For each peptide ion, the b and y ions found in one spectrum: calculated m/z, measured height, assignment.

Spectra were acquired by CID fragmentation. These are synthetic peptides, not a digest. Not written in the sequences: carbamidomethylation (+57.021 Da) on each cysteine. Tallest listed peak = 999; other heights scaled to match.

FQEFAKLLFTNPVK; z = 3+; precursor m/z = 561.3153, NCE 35
703.906,999 = y(12)++
705.393,367 = y(6)
276.134,106 = b(2)
639.384,88 = y(11)++
767.935,75 = y(13)++
768.417,75 = b(13)++
818.477,49 = y(7)
489.276,44 = b(8)++
864.461,38 = b(7)
343.234,31 = y(3)
466.284,26 = y(8)++
405.177,26 = b(3)
931.561,22 = y(8)
751.377,20 = b(6)
623.282,20 = b(5)
353.200,20 = y(6)++
432.734,20 = b(7)++
457.277,20 = y(4)
977.545,15 = b(8)
409.742,14 = y(7)++
530.332,13 = y(9)++
552.245,12 = b(4)
670.356,11 = b(11)++
718.882,6 = b(12)++
613.334,4 = b(10)++
565.850,4 = y(10)++
376.192,4 = b(6)++
279.666,2 = y(5)++
1124.614,2 = b(9)
246.181,1 = y(2)
1130.693,1 = y(10)
1059.656,1 = y(9)
1225.662,1 = b(10)
229.142,1 = y(4)++
1339.704,1 = b(11)

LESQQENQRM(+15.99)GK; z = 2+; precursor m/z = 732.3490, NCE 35
611.286,999 = y(10)++
749.372,794 = y(6)
715.326,680 = b(6)
878.415,471 = y(7)
507.271,309 = y(4)
1006.473,224 = y(8)
829.369,192 = b(7)
635.329,170 = y(5)
351.170,170 = y(3)
675.807,160 = y(11)++
243.134,148 = b(2)
659.296,142 = b(11)++
1113.528,124 = b(9)
630.786,93 = b(10)++
1221.564,72 = y(10)
1317.585,25 = b(11)

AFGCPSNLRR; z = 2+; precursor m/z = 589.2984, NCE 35
480.246,999 = y(8)++
1003.478,673 = b(9)
742.432,410 = y(6)
553.780,377 = y(9)++
276.134,270 = b(3)
219.113,246 = b(2)
451.735,235 = y(7)++
371.720,223 = y(6)++
436.165,198 = b(4)
533.218,198 = b(5)
175.119,179 = y(1)
902.463,130 = y(7)
502.243,116 = b(9)++
959.484,104 = y(8)
444.304,86 = y(3)
645.379,83 = y(5)
323.193,57 = y(5)++
847.377,45 = b(8)
734.293,42 = b(7)
331.220,41 = y(2)
620.250,12 = b(6)

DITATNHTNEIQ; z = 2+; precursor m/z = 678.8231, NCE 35
1210.570,999 = b(11)
605.789,662 = b(11)++
1097.486,566 = b(10)
549.247,289 = b(10)++
621.310,175 = y(11)++
564.768,174 = y(10)++
260.160,131 = y(2)
604.294,82 = y(5)
968.443,82 = b(9)
956.443,68 = y(8)
330.166,67 = b(3)
855.396,67 = y(7)
1027.480,60 = y(9)
854.400,51 = b(8)
616.294,38 = b(6)
753.353,37 = b(7)
514.244,36 = y(9)++
503.246,35 = y(4)
1128.528,32 = y(10)
389.203,29 = y(3)
502.251,26 = b(5)
401.203,26 = b(4)
741.353,25 = y(6)
229.118,22 = b(2)
371.180,16 = y(6)++
428.201,10 = y(7)++
377.180,5 = b(7)++
1241.612,1 = y(11)

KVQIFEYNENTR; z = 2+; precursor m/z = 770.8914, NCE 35
1072.469,999 = y(8)
925.401,512 = y(7)
796.358,462 = y(6)
1185.553,431 = y(9)
1313.612,314 = y(10)
633.295,204 = y(5)
633.312,204 = b(10)++
1412.680,156 = y(11)
745.424,130 = b(6)
616.382,106 = b(5)
469.313,104 = b(4)
519.252,90 = y(4)
908.488,88 = b(7)
390.210,74 = y(3)
1151.573,54 = b(9)
356.229,43 = b(3)
706.844,39 = y(11)++
657.310,31 = y(10)++
1022.531,30 = b(8)
228.171,25 = b(2)
1265.616,24 = b(10)
1366.664,19 = b(11)
276.167,16 = y(2)
683.836,16 = b(11)++
373.216,13 = b(6)++
536.738,9 = y(8)++
593.280,5 = y(9)++
463.204,2 = y(7)++
576.290,2 = b(9)++

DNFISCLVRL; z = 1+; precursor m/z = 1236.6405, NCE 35
1121.614,999 = y(9)
1105.546,122 = b(9)
1007.571,29 = y(8)
747.418,12 = y(6)
660.386,12 = y(5)
860.502,11 = y(7)
850.376,11 = b(7)
949.445,9 = b(8)
500.355,8 = y(4)
490.230,6 = b(4)
577.262,5 = b(5)
377.146,5 = b(3)
737.292,5 = b(6)
387.271,4 = y(3)